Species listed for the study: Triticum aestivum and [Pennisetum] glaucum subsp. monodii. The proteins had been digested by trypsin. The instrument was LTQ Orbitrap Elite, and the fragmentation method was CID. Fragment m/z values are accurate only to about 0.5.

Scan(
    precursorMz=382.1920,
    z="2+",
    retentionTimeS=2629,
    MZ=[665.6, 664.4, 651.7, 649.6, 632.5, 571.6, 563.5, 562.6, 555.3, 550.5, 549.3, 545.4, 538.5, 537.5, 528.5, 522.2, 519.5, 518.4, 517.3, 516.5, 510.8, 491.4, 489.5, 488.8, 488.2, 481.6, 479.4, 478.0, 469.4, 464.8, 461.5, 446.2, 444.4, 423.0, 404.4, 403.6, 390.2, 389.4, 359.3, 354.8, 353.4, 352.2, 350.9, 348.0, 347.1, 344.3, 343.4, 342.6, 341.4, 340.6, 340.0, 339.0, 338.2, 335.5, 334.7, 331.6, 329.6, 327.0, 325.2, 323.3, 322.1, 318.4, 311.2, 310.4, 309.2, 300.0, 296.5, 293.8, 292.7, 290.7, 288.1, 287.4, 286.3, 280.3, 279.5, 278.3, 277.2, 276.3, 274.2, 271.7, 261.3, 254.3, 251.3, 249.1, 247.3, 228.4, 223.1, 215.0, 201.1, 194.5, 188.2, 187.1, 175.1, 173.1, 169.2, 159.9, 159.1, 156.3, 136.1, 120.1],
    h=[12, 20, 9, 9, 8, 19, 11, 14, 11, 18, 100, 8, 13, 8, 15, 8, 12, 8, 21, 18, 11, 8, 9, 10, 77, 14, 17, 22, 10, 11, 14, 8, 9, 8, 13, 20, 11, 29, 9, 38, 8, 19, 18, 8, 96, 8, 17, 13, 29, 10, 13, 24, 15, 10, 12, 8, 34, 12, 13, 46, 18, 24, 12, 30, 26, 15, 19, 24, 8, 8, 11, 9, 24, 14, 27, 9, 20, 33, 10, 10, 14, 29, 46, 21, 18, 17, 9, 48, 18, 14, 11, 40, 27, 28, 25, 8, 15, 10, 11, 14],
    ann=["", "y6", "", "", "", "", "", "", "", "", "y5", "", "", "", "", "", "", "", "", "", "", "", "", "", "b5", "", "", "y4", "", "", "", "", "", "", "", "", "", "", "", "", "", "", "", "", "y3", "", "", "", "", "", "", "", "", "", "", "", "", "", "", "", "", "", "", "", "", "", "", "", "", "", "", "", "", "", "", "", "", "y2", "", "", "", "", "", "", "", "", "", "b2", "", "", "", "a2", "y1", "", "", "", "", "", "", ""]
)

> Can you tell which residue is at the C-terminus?
Arginine (R)

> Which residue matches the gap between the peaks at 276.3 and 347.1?
For a gap of 70.8, the match is alanine (A), with residue mass 71.0.

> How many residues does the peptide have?
It contains 7 residues.

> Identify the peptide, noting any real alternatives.
VDAMATR (99%)

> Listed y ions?
y1, y2, y3, y4, y5 and y6.